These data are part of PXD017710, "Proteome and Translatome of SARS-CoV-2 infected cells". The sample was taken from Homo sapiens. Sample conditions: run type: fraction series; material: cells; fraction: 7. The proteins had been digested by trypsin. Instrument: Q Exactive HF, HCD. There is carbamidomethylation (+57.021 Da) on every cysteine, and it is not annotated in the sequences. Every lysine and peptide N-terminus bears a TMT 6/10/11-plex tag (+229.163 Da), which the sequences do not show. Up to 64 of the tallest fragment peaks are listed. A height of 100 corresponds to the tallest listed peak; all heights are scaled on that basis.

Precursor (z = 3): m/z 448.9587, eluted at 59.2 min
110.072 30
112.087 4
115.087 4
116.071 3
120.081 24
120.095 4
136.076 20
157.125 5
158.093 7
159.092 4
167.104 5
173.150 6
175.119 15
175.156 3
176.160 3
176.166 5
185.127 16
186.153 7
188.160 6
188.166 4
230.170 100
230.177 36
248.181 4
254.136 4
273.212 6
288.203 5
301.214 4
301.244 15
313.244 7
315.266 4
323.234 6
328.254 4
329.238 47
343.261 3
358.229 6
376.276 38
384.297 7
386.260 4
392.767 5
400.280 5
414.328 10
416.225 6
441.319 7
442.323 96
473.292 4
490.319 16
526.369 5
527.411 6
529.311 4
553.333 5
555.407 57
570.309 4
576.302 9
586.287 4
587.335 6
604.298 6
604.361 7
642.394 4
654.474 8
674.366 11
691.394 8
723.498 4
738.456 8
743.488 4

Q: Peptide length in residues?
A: Its length is 8 residues.

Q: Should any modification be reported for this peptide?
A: No, nothing to report.

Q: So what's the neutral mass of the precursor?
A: The expression (m/z − 1.00728) × 3 evaluates to 1343.854 Da.

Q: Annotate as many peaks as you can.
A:
- 230.170: tag ion
- 301.244: a1
- 329.238: b1
- 376.276: y1
- 414.328: a2
- 442.323: b2
- 473.292: y2-NH3
- 490.319: y2
- 527.411: a3
- 555.407: b3
- 587.335: y3-NH3
- 604.361: y3
- 654.474: b4
- 674.366: y4-NH3
- 691.394: y4
- 723.498: b5-H2O

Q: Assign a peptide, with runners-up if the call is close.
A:
- VLIVSNNK: very strong

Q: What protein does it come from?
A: Leucine-rich repeat and calponin homology domain-containing protein 4 (LRCH4, O75427), residues 140 to 147.